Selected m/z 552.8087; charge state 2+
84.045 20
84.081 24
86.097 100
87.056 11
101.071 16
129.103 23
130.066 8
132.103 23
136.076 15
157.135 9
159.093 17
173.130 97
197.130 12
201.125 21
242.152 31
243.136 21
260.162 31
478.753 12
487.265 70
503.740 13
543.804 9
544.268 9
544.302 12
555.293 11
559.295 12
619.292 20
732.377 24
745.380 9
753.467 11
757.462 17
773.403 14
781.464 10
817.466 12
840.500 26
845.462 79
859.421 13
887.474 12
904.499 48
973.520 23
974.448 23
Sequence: SIM[+15.9949]DRILQI (confident, 99%)
PTMs: oxidation on M3 | Monoisotopic mass: 1103.6009 Da | Intensity explained: 77% | Bond coverage: 6 of 8 | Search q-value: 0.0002 | Residues whose order the peaks leave open: S1-I2, D4-R5
Labelled peaks:
* 84.045 = Q-NH3 immonium
* 86.097 = L/I immonium
* 101.071 = Q immonium
* 132.103 = y1
* 173.130 = a2
* 201.125 = b2
* 242.152 = y2-H2O
* 243.136 = y2-NH3
* 260.162 = y2
* 478.753 = b8-NH3^2
* 487.265 = b8^2
* 543.804 = p-H2O^2
* 544.302 = p-NH3^2
* 555.293 = b5-CH4SO
* 619.292 = b5
* 732.377 = b6
* 757.462 = y6
* 781.464 = b7-CH4SO
* 817.466 = a7
* 840.500 = y7-CH4SO
* 845.462 = b7
* 887.474 = y7-NH3
* 904.499 = y7
* 973.520 = b8

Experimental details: The sample was prepared from Homo sapiens. Recorded for this sample: run type: fraction series; strain: SK-N-MC expressing HLA-A*02:01; material: cells; health: Ewing sarcoma; treatment: interferon gamma; dose: 100 IU/mL; time: 24 h; extract: HLA class I peptides (bb7.2 immunoprecipitation); fraction: 5. The experiment did not involve protease digestion of the sample. Acquired on Orbitrap Fusion with HCD.